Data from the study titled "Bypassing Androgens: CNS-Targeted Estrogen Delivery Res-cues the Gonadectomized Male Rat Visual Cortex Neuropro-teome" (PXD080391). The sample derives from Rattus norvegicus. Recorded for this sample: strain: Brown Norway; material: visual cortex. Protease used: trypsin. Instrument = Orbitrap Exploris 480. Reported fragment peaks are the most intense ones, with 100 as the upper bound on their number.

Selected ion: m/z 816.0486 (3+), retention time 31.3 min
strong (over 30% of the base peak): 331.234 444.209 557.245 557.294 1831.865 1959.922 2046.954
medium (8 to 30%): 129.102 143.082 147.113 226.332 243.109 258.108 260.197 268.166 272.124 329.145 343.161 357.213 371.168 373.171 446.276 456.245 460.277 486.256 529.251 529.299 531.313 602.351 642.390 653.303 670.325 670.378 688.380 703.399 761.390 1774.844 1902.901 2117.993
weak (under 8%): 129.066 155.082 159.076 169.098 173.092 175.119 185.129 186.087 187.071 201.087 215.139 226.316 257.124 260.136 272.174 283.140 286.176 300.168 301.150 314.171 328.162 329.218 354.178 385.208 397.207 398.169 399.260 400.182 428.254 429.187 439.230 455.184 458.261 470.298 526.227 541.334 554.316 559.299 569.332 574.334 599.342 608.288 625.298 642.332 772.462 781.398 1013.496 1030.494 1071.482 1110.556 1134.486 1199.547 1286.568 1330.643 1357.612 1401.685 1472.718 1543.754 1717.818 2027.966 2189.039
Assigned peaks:
m/z 175.12: y1
m/z 761.39: y9
m/z 1030.49: y12
m/z 1330.64: y15
m/z 1401.69: y16
m/z 1472.72: y17
m/z 1543.75: y18
m/z 1717.82: y20
m/z 1774.84: y21
m/z 1831.87: y22
m/z 1902.90: y23
m/z 1959.92: y24
m/z 2046.95: y25
m/z 2117.99: y26
m/z 2189.04: y27
m/z 143.08: b2
m/z 258.11: b3
m/z 329.15: b4
m/z 400.18: b5
m/z 526.23: b7-H2O
m/z 301.15: a4
m/z 186.09: internal GAG
m/z 243.11: internal GAGG
Possible identities: {"AAN(+0.98)AASGAGGSSAAAGSRPGDGGSLGSGAR": "high, 98%"}
Mods: deamidation on N3 | Intensity explained: 26% | Backbone bonds with an ion: 16 of 29 | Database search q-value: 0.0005 | Observed mass: 2445.124 Da